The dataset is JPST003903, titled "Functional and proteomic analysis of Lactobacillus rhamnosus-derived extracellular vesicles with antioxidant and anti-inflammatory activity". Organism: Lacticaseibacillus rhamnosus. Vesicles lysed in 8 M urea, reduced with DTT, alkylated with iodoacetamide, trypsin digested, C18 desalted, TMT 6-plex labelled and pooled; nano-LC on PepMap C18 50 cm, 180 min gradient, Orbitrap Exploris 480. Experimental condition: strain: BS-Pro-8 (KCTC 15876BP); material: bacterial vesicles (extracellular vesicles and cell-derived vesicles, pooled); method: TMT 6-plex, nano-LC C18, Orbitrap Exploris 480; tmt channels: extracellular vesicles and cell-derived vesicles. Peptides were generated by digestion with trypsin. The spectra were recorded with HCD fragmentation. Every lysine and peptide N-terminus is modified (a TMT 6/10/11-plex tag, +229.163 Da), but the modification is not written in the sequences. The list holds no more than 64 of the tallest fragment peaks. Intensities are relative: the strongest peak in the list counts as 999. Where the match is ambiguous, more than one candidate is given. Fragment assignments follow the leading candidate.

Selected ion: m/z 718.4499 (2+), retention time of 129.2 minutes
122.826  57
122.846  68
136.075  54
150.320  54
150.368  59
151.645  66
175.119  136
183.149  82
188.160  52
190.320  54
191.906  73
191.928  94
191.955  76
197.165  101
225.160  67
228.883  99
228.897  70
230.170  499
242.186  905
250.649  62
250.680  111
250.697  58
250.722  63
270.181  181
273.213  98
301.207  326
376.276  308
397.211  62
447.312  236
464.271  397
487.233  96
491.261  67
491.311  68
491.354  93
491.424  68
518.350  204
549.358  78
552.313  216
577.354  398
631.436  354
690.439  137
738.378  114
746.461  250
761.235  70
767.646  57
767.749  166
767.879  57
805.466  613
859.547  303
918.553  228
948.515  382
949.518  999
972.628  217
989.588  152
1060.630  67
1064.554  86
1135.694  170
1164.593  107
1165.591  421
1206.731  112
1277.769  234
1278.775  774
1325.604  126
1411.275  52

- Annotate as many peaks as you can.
  136.075: immonium Y | 230.170: intact tag | 273.213: a1 | 301.207: b1 | 376.276: y1 | 447.312: y2 | 464.271: b2 | 518.350: y3 | 549.358: a3 | 577.354: b3 | 631.436: y4 | 690.439: b4 | 746.461: y5 | 805.466: b5 | 859.547: y6 | 918.553: b6 | 972.628: y7 | 989.588: b7 | 1060.630: b8 | 1135.694: y8

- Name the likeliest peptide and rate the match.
  AYILDLAAK
Match confidence: high, 99%
Alternatives: none found

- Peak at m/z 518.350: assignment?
  The identity of the m/z 518.350 peak is y3: the last 3 residues (AAK), charge 1+.

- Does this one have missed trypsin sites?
  Missed sites: 0.

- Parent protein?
  UTP--glucose-1-phosphate uridylyltransferase (gtaB, A0A6N2Y298), residues 284 to 292; it is shared, with other genes numbering 1.

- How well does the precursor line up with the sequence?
  Calculation gives m/z 718.4499, hence an error of 0.0 ppm.